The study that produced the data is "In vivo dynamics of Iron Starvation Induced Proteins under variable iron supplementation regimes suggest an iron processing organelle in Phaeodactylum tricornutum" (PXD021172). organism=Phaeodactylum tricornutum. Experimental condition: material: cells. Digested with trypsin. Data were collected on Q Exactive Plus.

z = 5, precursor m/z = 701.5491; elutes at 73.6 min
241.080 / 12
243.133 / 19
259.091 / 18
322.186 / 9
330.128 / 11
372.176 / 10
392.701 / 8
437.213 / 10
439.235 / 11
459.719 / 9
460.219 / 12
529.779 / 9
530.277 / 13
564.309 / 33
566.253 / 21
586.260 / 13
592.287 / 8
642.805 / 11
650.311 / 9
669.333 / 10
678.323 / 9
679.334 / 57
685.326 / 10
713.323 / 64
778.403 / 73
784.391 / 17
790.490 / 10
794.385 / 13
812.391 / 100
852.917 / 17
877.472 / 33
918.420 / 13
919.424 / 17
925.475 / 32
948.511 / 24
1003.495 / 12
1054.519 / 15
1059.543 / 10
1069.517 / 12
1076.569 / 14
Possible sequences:
1. AIHDEFVIEEALMTTVHAM(ox)TATQAVVDSSSRK	99%
Modified residues: oxidation on M19
Molecular formula: C149H243N41O52S2
Calculated monoisotopic mass: 3502.7072 Da
Precursor error: +0.5 ppm
Intensity explained: 85%
Bonds covered: 17 of 31
Protein: Glyceraldehyde-3-phosphate dehydrogenase (GapC1, Q9M7R4)
Protein positions: 202-233
Organism: Phaeodactylum tricornutum
Measured neutral mass: 3502.709 Da
Order taken from the database: A1-H3, A11-M13, T14-V16, A18-T22, S28-K32
Matched peaks: 241.08 [internal-EE-H2O]; 243.13 [internal-IE]; 259.09 [internal-EE]; 322.19 [b3]; 330.13 [internal-EEA]; 372.18 [internal-IEE]; 437.21 [b4]; 439.24 [y8++]; 529.78 [y10-H2O++]; 530.28 [y10-NH3++]; 564.31 [y5]; 566.25 [b5]; 592.29 [b10++]; 669.33 [y19+++]; 679.33 [y6]; 685.33 [a6]; 713.32 [b6]; 778.40 [y7]; 784.39 [y15++]; 794.39 [b7-H2O]; 812.39 [b7]; 852.92 [y16++]; 877.47 [y8]; 925.48 [b8]; 948.51 [y9]; 1003.50 [y19++]; 1054.52 [b9]; 1059.54 [y10-NH3]; 1076.57 [y10]